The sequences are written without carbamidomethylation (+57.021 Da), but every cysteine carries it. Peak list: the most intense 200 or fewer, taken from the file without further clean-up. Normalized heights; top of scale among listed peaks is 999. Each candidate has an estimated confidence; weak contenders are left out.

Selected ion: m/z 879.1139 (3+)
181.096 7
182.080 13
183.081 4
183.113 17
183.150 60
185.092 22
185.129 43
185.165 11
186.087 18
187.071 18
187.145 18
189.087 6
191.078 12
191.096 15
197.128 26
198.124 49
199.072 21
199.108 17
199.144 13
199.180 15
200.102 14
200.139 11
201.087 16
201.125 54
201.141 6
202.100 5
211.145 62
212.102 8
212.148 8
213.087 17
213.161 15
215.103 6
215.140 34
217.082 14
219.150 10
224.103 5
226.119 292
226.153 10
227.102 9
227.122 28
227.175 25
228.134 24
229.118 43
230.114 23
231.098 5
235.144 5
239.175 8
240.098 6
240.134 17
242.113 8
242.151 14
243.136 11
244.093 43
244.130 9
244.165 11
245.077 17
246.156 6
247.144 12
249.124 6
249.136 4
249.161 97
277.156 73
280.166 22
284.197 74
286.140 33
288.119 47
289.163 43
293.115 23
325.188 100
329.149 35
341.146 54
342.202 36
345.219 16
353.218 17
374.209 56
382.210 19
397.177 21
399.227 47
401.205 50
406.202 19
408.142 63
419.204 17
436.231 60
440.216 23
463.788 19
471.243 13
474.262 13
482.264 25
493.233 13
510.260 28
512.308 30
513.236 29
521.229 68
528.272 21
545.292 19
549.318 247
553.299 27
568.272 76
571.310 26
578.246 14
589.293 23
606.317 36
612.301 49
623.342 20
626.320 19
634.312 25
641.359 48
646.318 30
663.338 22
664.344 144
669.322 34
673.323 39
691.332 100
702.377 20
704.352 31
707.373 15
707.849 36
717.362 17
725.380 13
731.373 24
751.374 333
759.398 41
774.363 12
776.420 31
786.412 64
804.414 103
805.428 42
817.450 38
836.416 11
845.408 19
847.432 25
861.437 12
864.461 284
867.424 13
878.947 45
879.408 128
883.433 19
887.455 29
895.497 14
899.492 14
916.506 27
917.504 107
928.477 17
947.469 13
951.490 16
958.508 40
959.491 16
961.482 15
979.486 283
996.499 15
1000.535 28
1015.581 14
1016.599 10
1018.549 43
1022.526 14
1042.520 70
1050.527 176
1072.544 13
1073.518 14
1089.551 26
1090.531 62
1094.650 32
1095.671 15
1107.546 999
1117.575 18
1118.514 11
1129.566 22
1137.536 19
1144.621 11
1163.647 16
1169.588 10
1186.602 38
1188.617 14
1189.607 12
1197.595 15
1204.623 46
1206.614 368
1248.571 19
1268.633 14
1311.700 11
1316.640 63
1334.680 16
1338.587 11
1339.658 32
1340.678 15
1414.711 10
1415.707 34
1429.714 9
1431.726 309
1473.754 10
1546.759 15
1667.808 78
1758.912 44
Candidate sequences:
#1 LYEDLGLLTADPQVGADLSDLFNR (very strong, 99%)
Modified residues: none; Elemental formula: C117H183N29O40; Calculated mass: 2634.3177 Da; Precursor error: +0.8 ppm; Matched intensity: 69%; Bonds covered: 21 of 23; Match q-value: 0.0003; Residues whose order the peaks leave open: L1-Y2, N23-R24
Matched peaks: 289.163 (y2), 436.231 (y3), 549.318 (y4), 664.344 (y5), 751.374 (y6), 864.461 (y7), 979.486 (y8), 1050.527 (y9), 1107.546 (y10), 1206.614 (y11), 1334.680 (y12), 1431.726 (y13), 1546.759 (y14), 277.156 (b2), 406.202 (b3), 521.229 (b4), 634.312 (b5), 691.332 (b6), 804.414 (b7), 917.504 (b8), 1018.549 (b9), 1204.623 (b11), 1429.714 (b13), 419.204 (y3-NH3), 847.432 (y7-NH3), 961.482 (y8-H2O), 1090.531 (y10-NH3), 1188.617 (y11-H2O), 1414.711 (y13-NH3), 707.849 (y13-NH3++), 673.323 (b6-H2O), 786.412 (b7-H2O), 899.492 (b8-H2O), 1000.535 (b9-H2O), 1186.602 (b11-H2O), 249.161 (a2), 493.233 (a4), 606.317 (a5), 663.338 (a6), 776.420 (a7), 183.113 (internal LS-H2O), 185.092 (internal DP-CO), 187.071 (internal AD), 187.145 (internal LT-CO), 197.128 (internal LT-H2O), 198.124 (internal PQ-CO), 199.180 (internal LL-CO), 200.139 (internal QV-CO), 201.125 (internal LS), 213.087 (internal DP), 215.140 (internal LT), 217.082 (internal ED-CO), 226.119 (internal PQ), 227.175 (internal LL), 228.134 (internal QV), 229.118 (internal DL), 244.093 (internal GAD), 245.077 (internal ED), 284.197 (internal LGL), 286.140 (internal DLG), 288.119 (internal TAD), 293.115 (internal YE), 325.188 (internal PQV), 341.146 (internal DPQ), 382.210 (internal PQVG), 399.227 (internal DLGL), 401.205 (internal LTAD), 408.142 (internal YED), 440.216 (internal DPQV), 568.272 (internal PQVGAD), 227.122 (internal PQ M+1)

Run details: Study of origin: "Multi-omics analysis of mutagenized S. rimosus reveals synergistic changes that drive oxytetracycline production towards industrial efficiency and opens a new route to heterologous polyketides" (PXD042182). The sample material stems from Streptomyces rimosus subsp. rimosus. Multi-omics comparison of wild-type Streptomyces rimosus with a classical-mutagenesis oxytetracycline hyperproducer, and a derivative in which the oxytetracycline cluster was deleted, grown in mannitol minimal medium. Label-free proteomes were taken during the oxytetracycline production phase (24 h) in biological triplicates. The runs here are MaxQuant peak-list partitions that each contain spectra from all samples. Sample details: material: cells. The enzyme used for digestion was trypsin. Instrument | Q Exactive HF. Peaks come from MaxQuant's processed lists, in which most multiply charged fragments are given as 1+.